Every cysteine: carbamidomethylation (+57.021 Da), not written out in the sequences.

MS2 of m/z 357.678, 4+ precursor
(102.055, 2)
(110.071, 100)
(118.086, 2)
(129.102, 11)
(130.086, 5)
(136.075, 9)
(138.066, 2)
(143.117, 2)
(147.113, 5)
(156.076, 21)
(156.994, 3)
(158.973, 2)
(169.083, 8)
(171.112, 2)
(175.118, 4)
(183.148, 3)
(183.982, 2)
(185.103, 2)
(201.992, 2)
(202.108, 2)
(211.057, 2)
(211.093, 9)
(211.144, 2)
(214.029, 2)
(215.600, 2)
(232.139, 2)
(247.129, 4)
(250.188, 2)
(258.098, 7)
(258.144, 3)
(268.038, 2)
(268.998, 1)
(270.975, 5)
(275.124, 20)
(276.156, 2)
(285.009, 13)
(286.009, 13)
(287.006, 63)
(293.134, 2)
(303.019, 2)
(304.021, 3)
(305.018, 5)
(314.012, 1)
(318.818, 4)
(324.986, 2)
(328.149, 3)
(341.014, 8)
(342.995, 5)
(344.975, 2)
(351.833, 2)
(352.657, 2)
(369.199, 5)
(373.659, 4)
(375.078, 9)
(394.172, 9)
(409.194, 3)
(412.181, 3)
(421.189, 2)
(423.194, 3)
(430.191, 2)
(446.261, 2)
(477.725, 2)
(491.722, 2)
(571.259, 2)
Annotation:
- 110.071: H immonium
- 275.124: b2
- 129.102: y1-H2O
- 394.172: b3-H2O
- 136.075: Y immonium
- 130.086: y1-NH3
- 147.113: y1
- 373.659: b6++
- 247.129: a2
- 423.194: b7++
- 258.144: y2-H2O
- 412.181: b3
- 328.149: b8+++
- 491.722: b8++
- 138.066: b2++
- 171.112: internal AV
- 276.156: y2
- 102.055: E immonium
- 446.261: y4
- 143.117: internal AV-CO
- 351.833: b9+++
Suggested sequence: HHHYGNVHAVEK
Confidence: 99%
Modified residues: none
Calculated monoisotopic mass: 1426.6854 Da
Explained intensity: 45%
Bond coverage: 8 of 11
Source protein: DNA-directed RNA polymerase subunit beta'' (rpoC2, P56764)
Residues: 85-96
Organism: Arabidopsis thaliana

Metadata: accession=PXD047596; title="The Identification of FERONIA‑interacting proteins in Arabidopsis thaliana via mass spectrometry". The sample was prepared from Arabidopsis thaliana. Digested with trypsin. Setup: Q Exactive HF-X, HCD.